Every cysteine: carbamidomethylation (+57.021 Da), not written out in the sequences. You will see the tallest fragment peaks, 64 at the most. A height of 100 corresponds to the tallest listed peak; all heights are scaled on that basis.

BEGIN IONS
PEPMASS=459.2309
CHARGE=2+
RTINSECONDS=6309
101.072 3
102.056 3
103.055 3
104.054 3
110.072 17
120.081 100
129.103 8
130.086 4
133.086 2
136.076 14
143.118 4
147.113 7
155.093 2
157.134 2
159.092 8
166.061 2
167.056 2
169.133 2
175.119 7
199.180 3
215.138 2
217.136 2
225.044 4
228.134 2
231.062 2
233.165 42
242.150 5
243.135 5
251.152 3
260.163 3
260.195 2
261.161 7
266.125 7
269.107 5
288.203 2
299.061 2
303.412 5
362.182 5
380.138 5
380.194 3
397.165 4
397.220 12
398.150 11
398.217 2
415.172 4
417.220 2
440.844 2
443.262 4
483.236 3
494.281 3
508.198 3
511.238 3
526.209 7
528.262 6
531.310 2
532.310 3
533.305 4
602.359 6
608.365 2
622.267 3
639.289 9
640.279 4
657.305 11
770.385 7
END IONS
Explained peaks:
m/z 260.16: y2 +QL
m/z 397.22: y3 +H
m/z 528.26: y4 +M
m/z 657.31: y5 +E
m/z 770.39: y6 +L
m/z 261.16: b2 +FL
m/z 242.15: y2-H2O
m/z 243.14: y2-NH3
m/z 380.19: y3-NH3
m/z 511.24: y4-NH3
m/z 639.29: y5-H2O
m/z 233.17: a2
m/z 266.13: internal-HQ
m/z 269.11: internal-MH
m/z 380.14: internal-EMH-H2O
m/z 397.17: internal-MHQ
m/z 398.15: internal-EMH
m/z 526.21: internal-EMHQ
m/z 101.07: immonium Q
m/z 102.06: immonium E
m/z 104.05: immonium M
m/z 110.07: immonium H
m/z 120.08: immonium F
Best candidate: FLEMHQL
Probability: 0.99
Mods: none
Elemental formula: C42H64N10O11S
Precursor mass error: -0.5 ppm
Bond coverage: 5 of 6

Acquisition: Sample source (organism): Homo sapiens. Conditions of this sample: material: brain tissue; clinical group: idiopathic Parkinson's disease. The proteins had been digested by trypsin. Acquisition: HCD on Q Exactive HF.